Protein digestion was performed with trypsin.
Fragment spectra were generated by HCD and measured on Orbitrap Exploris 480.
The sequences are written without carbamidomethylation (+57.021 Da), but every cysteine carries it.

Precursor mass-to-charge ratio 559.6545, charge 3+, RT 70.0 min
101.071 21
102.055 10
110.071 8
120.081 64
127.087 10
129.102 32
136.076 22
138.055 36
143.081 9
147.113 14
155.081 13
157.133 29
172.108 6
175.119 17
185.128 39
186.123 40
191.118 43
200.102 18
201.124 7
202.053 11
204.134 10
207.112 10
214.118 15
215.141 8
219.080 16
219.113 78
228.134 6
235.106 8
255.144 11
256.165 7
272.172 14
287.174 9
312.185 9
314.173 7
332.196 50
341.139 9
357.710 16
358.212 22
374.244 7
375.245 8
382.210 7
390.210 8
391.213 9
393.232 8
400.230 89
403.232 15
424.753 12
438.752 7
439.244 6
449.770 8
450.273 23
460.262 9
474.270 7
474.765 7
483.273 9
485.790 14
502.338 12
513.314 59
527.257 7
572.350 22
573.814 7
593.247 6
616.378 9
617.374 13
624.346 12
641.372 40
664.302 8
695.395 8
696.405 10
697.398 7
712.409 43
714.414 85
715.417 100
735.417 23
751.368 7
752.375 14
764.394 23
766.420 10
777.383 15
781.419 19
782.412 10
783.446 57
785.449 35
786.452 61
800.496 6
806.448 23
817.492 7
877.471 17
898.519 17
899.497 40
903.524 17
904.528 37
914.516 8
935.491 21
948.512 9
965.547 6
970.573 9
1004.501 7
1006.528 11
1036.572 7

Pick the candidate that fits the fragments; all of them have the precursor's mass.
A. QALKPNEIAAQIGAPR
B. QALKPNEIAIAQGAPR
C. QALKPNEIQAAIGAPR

A, i.e. QALKPNEIAAQIGAPR.

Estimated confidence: 99%
Fragment annotation: a1 = 101.071, immonium E = 102.055, y3^2 = 172.108, y1 = 175.119, b2 = 200.102, y2-17 = 255.144, internal IAA = 256.165, y2 = 272.172, b7-18^2 = 382.210, b7^2 = 391.213, y4 = 400.230, b8-18^2 = 438.752, b8-17^2 = 439.244, b9-18^2 = 474.270, b9-17^2 = 474.765, b9^2 = 483.273, y5 = 513.314, b11-18^2 = 573.814, y6-17 = 624.346, y6 = 641.372, y7 = 712.409, b7-17 = 764.394, y8-17 = 766.420, b7 = 781.419, y8 = 783.446, b8-17 = 877.471, b9-17 = 948.512, b9 = 965.547, b10 = 1036.572
Further peaks fit a co-eluting peptide: LAEAYGAVGLR, charge 2, m/z 560.31; its peaks: b2 = 185.128, b3 = 314.173, y6 = 572.350, y7 = 735.417, y8 = 806.448, y9 = 935.491, y10 = 1006.528